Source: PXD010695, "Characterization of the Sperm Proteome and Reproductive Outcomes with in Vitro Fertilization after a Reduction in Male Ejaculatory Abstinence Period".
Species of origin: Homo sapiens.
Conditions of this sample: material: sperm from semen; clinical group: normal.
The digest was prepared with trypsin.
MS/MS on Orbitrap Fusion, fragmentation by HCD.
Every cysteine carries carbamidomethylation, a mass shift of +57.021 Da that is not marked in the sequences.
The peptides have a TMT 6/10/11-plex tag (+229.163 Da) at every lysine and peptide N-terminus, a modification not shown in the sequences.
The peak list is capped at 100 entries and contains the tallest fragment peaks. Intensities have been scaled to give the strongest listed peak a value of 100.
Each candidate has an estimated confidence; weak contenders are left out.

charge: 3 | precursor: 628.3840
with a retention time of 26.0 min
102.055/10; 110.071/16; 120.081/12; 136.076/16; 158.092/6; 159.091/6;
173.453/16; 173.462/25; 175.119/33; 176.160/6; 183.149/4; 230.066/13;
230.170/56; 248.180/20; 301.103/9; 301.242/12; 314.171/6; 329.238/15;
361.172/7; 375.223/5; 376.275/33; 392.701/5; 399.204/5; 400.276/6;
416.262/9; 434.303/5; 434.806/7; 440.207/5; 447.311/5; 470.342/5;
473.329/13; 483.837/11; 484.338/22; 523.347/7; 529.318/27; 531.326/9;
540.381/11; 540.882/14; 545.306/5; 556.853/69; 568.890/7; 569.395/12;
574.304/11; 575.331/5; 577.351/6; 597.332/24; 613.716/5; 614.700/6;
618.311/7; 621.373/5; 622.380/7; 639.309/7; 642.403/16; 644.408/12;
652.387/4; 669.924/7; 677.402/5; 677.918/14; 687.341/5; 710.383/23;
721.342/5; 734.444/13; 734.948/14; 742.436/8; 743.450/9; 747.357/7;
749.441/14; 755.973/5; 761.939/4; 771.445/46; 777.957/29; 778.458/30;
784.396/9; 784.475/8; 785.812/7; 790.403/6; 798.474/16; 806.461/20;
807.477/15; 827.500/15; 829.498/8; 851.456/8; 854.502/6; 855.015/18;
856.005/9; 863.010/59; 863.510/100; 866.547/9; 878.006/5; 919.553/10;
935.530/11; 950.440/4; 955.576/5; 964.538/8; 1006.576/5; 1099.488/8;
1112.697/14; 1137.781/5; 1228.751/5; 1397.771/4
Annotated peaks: 102.055 imm E | 158.092 y1-17 | 175.119 y1 | 230.170 cleaved tag | 301.242 a1 | 314.171 int. AEL | 329.238 b1 | 400.276 b2 | 416.262 y3 | 529.318 b3 | 545.306 y4 | 556.853 y7^2 | 621.373 y8^2 | 622.380 parent-18^3 | 642.403 b4 | 669.924 b8^2 | 677.918 y9^2 | 734.444 b9^2 | 734.948 b9^2 13C | 742.436 y10^2 | 743.450 a5 | 771.445 b5 | 777.957 y11^2 | 778.458 y11^2 13C | 798.474 b10^2 | 855.015 b11^2 | 1112.697 y7
Shortlist:
  VAELEPLKEQLR, probability 99%
Modifications: only the fixed ones
Calculated monoisotopic mass: 1882.1293 Da
Precursor mass error: +0.4 ppm
Intensity explained: 37%
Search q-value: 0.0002
Residues whose order the peaks leave open: P6-K8